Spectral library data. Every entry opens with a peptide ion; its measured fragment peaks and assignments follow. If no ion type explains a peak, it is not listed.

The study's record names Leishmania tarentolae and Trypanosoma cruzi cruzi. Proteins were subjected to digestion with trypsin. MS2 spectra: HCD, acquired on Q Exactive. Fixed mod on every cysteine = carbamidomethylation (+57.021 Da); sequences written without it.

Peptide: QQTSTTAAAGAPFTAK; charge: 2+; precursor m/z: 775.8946
add_peak(129.0660, 17)[internal-AG] add_peak(129.1023, 16)[y1-H2O+] add_peak(130.0864, 6)[y1-NH3+] add_peak(147.1128, 14)[y1+] add_peak(212.1029, 9)[internal-QT-H2O] add_peak(217.1336, 6)[internal-PF-CO] add_peak(218.1509, 13)[y2+] add_peak(230.1142, 4)[internal-QT] add_peak(239.1143, 30)[b2-H2O+] add_peak(240.0978, 50)[b2-NH3+]
add_peak(245.1299, 6)[internal-PF] add_peak(257.1241, 27)[b2+] add_peak(319.1975, 21)[y3+] add_peak(328.1645, 11)[internal-PFT-H2O] add_peak(340.1613, 11)[b3-H2O+] add_peak(341.1451, 37)[b3-NH3+] add_peak(346.1772, 13)[internal-PFT] add_peak(358.1719, 10)[b3+] add_peak(417.2122, 6)[internal-APFT] add_peak(428.1793, 7)[b4-NH3+]
add_peak(528.2399, 6)[b5-H2O+] add_peak(545.3090, 5)[y5-H2O+] add_peak(563.3193, 100)[y5+] add_peak(634.3589, 12)[y6+] add_peak(691.3786, 38)[y7+] add_peak(762.4133, 39)[y8+] add_peak(766.8904, 10)[precursor-H2O++] add_peak(771.3642, 4)[b8-H2O+] add_peak(833.4518, 43)[y9+] add_peak(904.4904, 36)[y10+]
add_peak(970.4556, 16)[b11-H2O+] add_peak(1005.5360, 25)[y11+] add_peak(1106.5862, 13)[y12+] add_peak(1193.6190, 19)[y13+] add_peak(1294.6624, 28)[y14+]
Confidence: very strong

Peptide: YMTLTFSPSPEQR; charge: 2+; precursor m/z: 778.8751
add_peak(120.0806, 10)[immonium F] add_peak(136.0758, 69)[immonium Y] add_peak(175.1193, 35)[y1+] add_peak(187.1443, 21)[internal-TL-CO] add_peak(207.1130, 14)[internal-FS-CO] add_peak(215.1382, 16)[internal-TL] add_peak(233.0953, 7)[internal-MT] add_peak(235.1075, 6)[internal-FS] add_peak(249.1230, 4)[internal-TF] add_peak(267.1159, 59)[a2+]
add_peak(295.1111, 54)[b2+] add_peak(298.1762, 13)[internal-TLT-H2O] add_peak(303.1775, 23)[y2+] add_peak(316.1876, 10)[internal-TLT] add_peak(378.1483, 44)[b3-H2O+] add_peak(396.1589, 46)[b3+] add_peak(491.2305, 10)[b4-H2O+] add_peak(512.2491, 6)[y4-NH3+] add_peak(529.2758, 16)[y4+] add_peak(592.2823, 6)[b5-H2O+]
add_peak(616.2996, 8)[y5+] add_peak(696.3372, 5)[y6-NH3+] add_peak(713.3578, 100)[y6+] add_peak(800.3887, 91)[y7+] add_peak(947.4597, 77)[y8+] add_peak(1030.4921, 8)[y9-H2O+] add_peak(1048.5070, 90)[y9+] add_peak(1161.5923, 31)[y10+] add_peak(1262.6366, 36)[y11+]
Confidence: very strong

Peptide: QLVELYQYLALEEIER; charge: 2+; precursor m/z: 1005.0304
add_peak(175.1191, 51)[y1+] add_peak(214.1548, 74)[a2+] add_peak(224.1392, 36)[b2-H2O+] add_peak(229.1181, 37)[internal-VE] add_peak(242.1496, 100)[b2+] add_peak(323.2070, 26)[b3-H2O+] add_peak(324.1894, 37)[b3-NH3+] add_peak(341.2175, 74)[b3+] add_peak(342.2029, 33)[internal-LVE] add_peak(417.2436, 30)[y3+]
add_peak(453.2358, 33)[b4-NH3+] add_peak(470.2626, 23)[b4+] add_peak(534.2600, 25)[internal-ELYQ] add_peak(546.2904, 27)[y4+] add_peak(566.3165, 31)[b5-NH3+] add_peak(746.4184, 25)[b6+] add_peak(859.4548, 85)[y7+] add_peak(972.5413, 47)[y8+] add_peak(1135.5945, 66)[y9+] add_peak(1263.6576, 70)[y10+]
add_peak(1426.7219, 80)[y11+] add_peak(1668.8289, 47)[y13+] add_peak(1669.8346, 53)[y13+ 13C]
Confidence: very strong

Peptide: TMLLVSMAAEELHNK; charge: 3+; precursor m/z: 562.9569
add_peak(129.1024, 20)[y1-H2O+] add_peak(130.0864, 4)[y1-NH3+] add_peak(143.0817, 12)[internal-AA] add_peak(147.1127, 4)[y1+] add_peak(185.1651, 25)[internal-LV-CO] add_peak(187.1073, 6)[internal-VS] add_peak(191.0850, 9)[internal-SM-CO] add_peak(199.1805, 32)[internal-LL-CO] add_peak(203.0857, 3)[internal-MA] add_peak(205.1006, 100)[a2+]
add_peak(213.1597, 9)[internal-LV] add_peak(215.0854, 3)[b2-H2O+] add_peak(219.0800, 7)[internal-SM] add_peak(227.1752, 42)[internal-LL] add_peak(233.0954, 49)[b2+] add_peak(245.1318, 6)[internal-ML] add_peak(252.1094, 5)[internal-HN] add_peak(261.1553, 13)[y2+] add_peak(290.1160, 7)[internal-SMA] add_peak(300.1911, 6)[internal-LVS]
add_peak(326.2426, 3)[internal-LLV] add_peak(346.1794, 16)[b3+] add_peak(381.1891, 4)[y3-NH3+] add_peak(398.2155, 16)[y3+] add_peak(511.2996, 7)[y4+] add_peak(640.3464, 7)[y5+] add_peak(769.3825, 11)[y6+] add_peak(840.4218, 18)[y7+] add_peak(893.4492, 4)[y8-H2O+] add_peak(911.4591, 28)[y8+]
add_peak(1042.4987, 10)[y9+] add_peak(1129.5339, 23)[y10+]
Confidence: very strong